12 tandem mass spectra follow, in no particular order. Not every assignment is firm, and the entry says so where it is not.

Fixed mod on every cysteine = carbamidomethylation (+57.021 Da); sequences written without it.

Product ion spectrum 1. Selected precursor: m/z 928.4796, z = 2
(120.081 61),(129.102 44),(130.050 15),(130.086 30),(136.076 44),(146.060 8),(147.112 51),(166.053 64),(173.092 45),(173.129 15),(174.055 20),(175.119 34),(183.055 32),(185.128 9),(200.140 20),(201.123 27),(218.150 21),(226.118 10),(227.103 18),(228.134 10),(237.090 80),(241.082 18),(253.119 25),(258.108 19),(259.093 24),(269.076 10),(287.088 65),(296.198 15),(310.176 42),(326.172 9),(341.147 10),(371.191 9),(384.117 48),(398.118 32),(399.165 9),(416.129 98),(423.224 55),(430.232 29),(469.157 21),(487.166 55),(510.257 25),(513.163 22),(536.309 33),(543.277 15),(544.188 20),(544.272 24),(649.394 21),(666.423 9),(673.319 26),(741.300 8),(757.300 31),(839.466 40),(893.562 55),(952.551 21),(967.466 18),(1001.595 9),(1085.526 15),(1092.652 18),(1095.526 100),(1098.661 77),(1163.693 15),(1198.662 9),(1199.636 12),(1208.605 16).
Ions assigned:
147.112 y1+
423.224 y3+
536.309 y4+
1198.662 y10+
544.272 b5+
129.102 y1-H2O+
130.086 y1-NH3+
226.118 b2-H2O+
227.103 b2-NH3+
326.172 b3-NH3+
120.081 imm(F)
136.076 imm(Y)
What it could be:
* KDVNSNYGSVQKIFEK | 80%

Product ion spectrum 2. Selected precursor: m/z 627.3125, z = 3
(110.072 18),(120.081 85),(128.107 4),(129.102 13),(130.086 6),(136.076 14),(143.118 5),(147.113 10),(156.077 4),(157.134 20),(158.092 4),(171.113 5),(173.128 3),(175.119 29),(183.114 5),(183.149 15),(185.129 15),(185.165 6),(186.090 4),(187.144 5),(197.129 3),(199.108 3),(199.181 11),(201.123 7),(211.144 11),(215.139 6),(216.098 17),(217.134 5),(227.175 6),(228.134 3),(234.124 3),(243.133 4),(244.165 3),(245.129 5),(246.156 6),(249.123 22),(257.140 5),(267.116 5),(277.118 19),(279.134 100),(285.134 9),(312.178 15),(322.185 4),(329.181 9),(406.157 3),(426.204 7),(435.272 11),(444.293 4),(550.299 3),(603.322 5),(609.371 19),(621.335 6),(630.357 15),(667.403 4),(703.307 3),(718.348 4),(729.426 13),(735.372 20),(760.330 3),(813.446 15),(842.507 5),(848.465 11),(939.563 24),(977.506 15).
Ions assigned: no assignments
What it could be: no confident match

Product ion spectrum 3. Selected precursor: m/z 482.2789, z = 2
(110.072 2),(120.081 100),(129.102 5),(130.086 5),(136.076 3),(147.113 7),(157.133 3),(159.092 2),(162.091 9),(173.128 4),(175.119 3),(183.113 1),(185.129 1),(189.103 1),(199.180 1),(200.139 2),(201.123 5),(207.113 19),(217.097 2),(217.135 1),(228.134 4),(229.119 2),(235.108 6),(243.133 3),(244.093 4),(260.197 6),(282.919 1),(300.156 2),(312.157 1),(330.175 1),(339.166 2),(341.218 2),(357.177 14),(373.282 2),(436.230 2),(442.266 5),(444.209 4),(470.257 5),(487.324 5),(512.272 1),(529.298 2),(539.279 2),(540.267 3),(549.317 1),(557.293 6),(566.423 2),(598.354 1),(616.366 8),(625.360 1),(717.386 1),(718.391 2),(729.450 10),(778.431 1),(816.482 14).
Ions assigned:
147.113 y1+
260.197 y2+
373.282 y3+
487.324 y4+
616.366 y5+
729.450 y6+
816.482 y7+
235.108 b2+
129.102 y1-H2O+
130.086 y1-NH3+
598.354 y5-H2O+
217.097 b2-H2O+
207.113 a2+
173.128 internal SL-CO
183.113 internal SL-H2O
200.139 internal NL-CO
201.123 internal SL
228.134 internal NL
243.133 internal LE
244.093 internal EN
339.166 internal LEN-H2O
341.218 internal NLI
357.177 internal LEN
444.209 internal SLEN
470.257 internal LENL
120.081 imm(F)
What it could be:
* FSLENLIK | 99%
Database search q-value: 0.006

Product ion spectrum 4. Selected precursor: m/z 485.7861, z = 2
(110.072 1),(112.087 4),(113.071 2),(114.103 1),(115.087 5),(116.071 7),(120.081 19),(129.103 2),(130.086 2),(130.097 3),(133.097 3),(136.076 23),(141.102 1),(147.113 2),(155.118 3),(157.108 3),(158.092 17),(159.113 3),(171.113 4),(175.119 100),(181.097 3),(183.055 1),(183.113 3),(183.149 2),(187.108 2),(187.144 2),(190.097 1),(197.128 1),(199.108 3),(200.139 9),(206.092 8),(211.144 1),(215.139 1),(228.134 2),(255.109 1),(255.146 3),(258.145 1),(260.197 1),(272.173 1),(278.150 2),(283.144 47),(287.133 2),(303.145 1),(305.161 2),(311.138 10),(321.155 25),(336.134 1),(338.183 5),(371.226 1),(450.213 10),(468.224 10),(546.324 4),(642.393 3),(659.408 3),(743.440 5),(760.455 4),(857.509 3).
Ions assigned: no assignments
What it could be: none found

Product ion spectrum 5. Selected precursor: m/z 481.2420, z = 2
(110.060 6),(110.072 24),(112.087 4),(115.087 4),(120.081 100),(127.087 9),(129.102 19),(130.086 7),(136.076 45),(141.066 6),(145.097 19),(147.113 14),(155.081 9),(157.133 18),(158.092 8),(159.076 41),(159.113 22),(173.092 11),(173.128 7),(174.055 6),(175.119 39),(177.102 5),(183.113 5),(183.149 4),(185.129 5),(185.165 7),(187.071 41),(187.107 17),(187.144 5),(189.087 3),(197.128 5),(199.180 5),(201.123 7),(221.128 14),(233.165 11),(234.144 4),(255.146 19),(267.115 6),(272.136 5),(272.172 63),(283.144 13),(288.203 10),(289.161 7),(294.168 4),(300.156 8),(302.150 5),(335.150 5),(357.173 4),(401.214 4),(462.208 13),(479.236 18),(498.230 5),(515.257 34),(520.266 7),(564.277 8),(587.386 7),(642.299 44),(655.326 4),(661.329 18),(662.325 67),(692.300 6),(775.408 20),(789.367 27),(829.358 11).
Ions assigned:
175.119 y1+
272.172 y2+
401.214 y3+
515.257 y4+
662.325 y5+
775.408 y6+
187.071 b2+
300.156 b3+
158.092 y1-NH3+
255.146 y2-NH3+
498.230 y4-NH3+
159.076 a2+
157.133 internal AL-CO
185.129 internal AL
112.087 imm(R-NH3)
120.081 imm(F)
What it could be:
* DALFNEPR | 90%
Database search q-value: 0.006

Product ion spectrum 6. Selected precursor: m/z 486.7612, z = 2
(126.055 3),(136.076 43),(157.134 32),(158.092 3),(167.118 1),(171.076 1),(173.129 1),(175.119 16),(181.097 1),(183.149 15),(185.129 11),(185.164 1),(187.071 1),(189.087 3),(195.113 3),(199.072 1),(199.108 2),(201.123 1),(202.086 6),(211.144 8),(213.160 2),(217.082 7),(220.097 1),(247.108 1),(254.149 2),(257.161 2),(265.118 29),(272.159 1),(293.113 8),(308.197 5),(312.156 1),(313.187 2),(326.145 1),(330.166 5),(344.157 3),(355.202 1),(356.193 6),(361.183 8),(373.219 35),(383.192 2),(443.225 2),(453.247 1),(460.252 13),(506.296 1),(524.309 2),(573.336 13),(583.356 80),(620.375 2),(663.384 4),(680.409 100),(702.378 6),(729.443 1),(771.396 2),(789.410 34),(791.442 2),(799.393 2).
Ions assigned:
175.119 y1+
373.219 y3+
583.356 y5+
680.409 y6+
293.113 b2+
158.092 y1-NH3+
356.193 y3-NH3+
663.384 y6-NH3+
791.442 y7-H2O+
265.118 a2+
167.118 internal PP-CO
181.097 internal PT-H2O
183.149 internal PI-CO
195.113 internal PP
199.108 internal PT
211.144 internal PI
308.197 internal PPI
506.296 internal PPIPT
136.076 imm(Y)
What it could be:
* YEPPIPTR | 60%

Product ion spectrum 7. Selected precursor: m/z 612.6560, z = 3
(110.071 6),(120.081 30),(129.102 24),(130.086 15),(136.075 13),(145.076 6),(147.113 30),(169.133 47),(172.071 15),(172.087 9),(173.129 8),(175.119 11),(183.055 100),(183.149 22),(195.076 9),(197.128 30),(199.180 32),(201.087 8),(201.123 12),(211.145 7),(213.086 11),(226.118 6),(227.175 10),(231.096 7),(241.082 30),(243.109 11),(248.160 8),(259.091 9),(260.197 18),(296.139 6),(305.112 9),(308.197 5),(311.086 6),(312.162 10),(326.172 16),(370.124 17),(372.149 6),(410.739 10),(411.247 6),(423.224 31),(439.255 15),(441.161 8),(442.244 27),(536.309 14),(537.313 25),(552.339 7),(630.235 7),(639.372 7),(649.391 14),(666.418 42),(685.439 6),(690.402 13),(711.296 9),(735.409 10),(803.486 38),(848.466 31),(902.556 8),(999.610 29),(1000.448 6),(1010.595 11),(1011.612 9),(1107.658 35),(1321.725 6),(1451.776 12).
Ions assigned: no assignments
What it could be: unassigned

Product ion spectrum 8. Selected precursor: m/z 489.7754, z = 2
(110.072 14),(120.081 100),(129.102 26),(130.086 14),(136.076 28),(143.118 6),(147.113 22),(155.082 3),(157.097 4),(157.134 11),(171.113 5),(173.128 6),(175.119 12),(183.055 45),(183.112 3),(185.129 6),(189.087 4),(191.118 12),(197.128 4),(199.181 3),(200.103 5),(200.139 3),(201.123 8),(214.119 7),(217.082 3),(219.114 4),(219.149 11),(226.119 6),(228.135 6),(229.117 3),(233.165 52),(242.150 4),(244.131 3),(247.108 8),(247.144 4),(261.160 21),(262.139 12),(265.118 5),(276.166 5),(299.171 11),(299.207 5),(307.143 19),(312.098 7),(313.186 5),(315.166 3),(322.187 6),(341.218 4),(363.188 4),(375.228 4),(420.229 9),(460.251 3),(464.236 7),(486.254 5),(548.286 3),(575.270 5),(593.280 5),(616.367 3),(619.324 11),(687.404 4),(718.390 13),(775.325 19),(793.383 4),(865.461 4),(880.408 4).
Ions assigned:
147.113 y1+
307.143 y2+
420.229 y3+
548.286 y4+
619.324 y5+
718.390 y6+
865.461 y7+
261.160 b2+
129.102 y1-H2O+
130.086 y1-NH3+
233.165 a2+
143.118 internal VA-CO
171.113 internal VA
200.103 internal AQ
219.149 internal FV-CO
242.150 internal QI
247.144 internal FV
299.171 internal VAQ
313.186 internal AQI
120.081 imm(F)
What it could be:
* IFVAQICK | 50%
* LFVAQICK | 50%
I/L variants: identical fragment masses.

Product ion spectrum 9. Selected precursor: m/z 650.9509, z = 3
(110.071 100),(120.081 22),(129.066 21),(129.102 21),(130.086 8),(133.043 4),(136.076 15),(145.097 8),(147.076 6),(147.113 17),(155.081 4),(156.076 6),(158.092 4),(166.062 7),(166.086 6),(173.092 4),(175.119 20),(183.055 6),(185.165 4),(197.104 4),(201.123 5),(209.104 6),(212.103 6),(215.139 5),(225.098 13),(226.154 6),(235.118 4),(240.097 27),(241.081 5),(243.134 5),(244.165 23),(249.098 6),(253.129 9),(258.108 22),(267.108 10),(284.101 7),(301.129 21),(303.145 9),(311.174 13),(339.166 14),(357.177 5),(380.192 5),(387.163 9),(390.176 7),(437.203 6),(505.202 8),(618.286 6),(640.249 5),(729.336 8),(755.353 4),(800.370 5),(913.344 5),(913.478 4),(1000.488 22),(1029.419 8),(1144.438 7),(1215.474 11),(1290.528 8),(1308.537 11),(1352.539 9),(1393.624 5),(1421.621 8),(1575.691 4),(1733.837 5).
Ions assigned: no assignments
What it could be: no peptide assigned

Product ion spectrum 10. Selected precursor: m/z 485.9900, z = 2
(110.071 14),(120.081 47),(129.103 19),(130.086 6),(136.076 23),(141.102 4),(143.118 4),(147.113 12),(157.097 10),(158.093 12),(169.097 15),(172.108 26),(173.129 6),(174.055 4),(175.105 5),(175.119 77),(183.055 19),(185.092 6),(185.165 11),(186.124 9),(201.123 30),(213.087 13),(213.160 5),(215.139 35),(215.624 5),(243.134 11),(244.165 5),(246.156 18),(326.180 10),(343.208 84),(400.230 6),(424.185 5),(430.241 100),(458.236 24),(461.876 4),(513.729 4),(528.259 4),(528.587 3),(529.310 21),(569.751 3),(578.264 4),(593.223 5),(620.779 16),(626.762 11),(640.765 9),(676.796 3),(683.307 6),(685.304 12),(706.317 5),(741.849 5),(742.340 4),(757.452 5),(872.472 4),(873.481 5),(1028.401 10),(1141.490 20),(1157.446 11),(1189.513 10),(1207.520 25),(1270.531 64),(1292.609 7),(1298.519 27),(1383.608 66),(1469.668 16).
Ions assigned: no assignments
What it could be: not identified

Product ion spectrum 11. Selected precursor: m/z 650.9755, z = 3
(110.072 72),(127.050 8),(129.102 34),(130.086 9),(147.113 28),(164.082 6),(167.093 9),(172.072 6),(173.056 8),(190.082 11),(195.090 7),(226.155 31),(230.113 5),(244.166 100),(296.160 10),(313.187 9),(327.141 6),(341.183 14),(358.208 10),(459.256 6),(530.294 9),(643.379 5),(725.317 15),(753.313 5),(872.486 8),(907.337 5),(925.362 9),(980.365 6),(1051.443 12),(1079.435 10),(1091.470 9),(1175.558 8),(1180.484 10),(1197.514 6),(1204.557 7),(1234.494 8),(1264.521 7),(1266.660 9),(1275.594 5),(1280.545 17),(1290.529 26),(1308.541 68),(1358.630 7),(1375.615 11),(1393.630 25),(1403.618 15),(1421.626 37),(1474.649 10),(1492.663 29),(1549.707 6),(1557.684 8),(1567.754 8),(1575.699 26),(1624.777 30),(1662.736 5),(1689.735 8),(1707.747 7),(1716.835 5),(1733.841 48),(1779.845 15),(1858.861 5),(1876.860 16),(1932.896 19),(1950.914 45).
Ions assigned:
1393.630 y14+
1662.736 y17+
1403.618 b13+
1474.649 b14+
1575.699 b15+
1689.735 b17+
230.113 y5-H2O++
1375.615 y14-H2O+
1557.684 b15-H2O+
What it could be:
* CKPATASTNPNNFATGGSR | 20%
* TRRSDSSETSESNRPNK | 10%
Another sequence also explains some of the peaks.

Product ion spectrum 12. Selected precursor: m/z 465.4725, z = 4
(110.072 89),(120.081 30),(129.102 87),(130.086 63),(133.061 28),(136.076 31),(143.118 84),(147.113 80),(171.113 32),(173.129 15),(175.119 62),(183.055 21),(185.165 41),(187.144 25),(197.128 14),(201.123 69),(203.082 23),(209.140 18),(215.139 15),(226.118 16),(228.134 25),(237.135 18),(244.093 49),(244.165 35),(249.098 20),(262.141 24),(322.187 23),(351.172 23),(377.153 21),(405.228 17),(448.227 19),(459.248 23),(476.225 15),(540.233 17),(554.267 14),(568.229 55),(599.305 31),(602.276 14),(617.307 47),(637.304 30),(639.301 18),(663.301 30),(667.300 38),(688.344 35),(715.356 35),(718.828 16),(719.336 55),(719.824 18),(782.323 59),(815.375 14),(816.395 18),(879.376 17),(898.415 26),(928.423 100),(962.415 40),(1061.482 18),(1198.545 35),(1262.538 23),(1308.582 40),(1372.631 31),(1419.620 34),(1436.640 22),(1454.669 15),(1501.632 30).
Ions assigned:
175.119 y1+
322.187 y2+
459.248 y3+
663.301 y5+
879.376 y7+
1262.538 y10+
171.113 b2+
228.134 b3+
599.305 y5-CH4SO+
815.375 y7-CH4SO+
962.415 y8-CH4SO+
1061.482 y9-CH4SO+
1198.545 y10-CH4SO+
1501.632 y12-NH3+
143.118 a2+
110.072 imm(H)
120.081 imm(F)
What it could be:
* IGGIQQHVM[Oxidation]SEGM[Oxidation]HFR | 99%
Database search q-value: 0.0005

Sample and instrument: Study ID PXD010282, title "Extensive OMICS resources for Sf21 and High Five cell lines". Species in the dataset: Spodoptera frugiperda and Trichoplusia ni. Proteolysis was carried out with trypsin. These are deconvoluted peaks, so an ion of higher charge, the precursor included, can appear at its 1+ m/z.